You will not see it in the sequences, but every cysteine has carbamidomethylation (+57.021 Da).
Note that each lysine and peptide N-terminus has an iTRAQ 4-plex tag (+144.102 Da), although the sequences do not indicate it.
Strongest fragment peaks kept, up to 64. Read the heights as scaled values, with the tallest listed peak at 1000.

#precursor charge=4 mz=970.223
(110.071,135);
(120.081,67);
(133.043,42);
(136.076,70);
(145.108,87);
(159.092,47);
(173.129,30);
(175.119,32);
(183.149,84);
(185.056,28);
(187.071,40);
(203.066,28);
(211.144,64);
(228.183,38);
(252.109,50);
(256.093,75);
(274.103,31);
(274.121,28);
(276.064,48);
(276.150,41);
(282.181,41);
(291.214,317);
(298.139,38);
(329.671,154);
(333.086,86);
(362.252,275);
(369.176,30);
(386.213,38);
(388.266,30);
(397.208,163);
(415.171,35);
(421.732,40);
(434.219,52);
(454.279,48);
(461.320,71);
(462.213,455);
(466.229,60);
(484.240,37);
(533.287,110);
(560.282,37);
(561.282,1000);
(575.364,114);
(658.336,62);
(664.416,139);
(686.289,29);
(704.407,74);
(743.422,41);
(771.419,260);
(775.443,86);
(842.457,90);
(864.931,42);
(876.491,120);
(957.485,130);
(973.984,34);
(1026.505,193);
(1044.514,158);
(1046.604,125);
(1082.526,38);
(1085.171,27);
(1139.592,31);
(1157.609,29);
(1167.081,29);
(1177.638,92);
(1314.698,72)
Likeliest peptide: MGEVPLADSILCDGLTDAFHNYHMGITAENVAK - 0.99
Modifications: only the fixed ones | Chemical formula: C163[13C]6H265N43[15N]2O53S3 | Explained intensity: 86% | Backbone bonds with an ion: 22 of 32
Interpreted peaks:
m/z 110.071: Imm-H
m/z 120.081: Imm-F
m/z 133.043: Imm-C(cam)
m/z 136.076: Imm-Y
m/z 145.108: tag ion
m/z 183.149: internal PL-CO
m/z 185.056: internal DS-H2O
m/z 187.071: internal GE
m/z 203.066: internal DS
m/z 211.144: internal PL
m/z 252.109: internal HN
m/z 256.093: internal ADS-H2O
m/z 274.103: internal ADS
m/z 274.121: internal LC
m/z 276.064: internal CD
m/z 276.150: b1
m/z 282.181: internal PLA
m/z 291.214: y1
m/z 333.086: internal CDG
m/z 362.252: y2
m/z 397.208: internal PLAD
m/z 415.171: internal HNY
m/z 434.219: a3
m/z 461.320: y3
m/z 462.213: b3
m/z 484.240: internal PLADS
m/z 533.287: a4
m/z 561.282: b4
m/z 575.364: y4
m/z 658.336: b5
m/z 704.407: y5
m/z 743.422: a6
m/z 771.419: b6
m/z 775.443: y6
m/z 842.457: b7
m/z 864.931: y14++
m/z 876.491: y7
m/z 957.485: b8
m/z 973.984: y16++
m/z 1026.505: b9-H2O
m/z 1044.514: b9
m/z 1046.604: y9
m/z 1139.592: b10-H2O
m/z 1157.609: b10
m/z 1167.081: y20++
m/z 1177.638: y10
m/z 1314.698: y11

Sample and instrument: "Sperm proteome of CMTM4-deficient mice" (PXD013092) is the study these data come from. The biological source of the sample is Mus musculus. Sample details: material: sperm; itraq mix: Cmtm4 knockout and wild type. Proteins were digested with trypsin. Instrument: Q Exactive.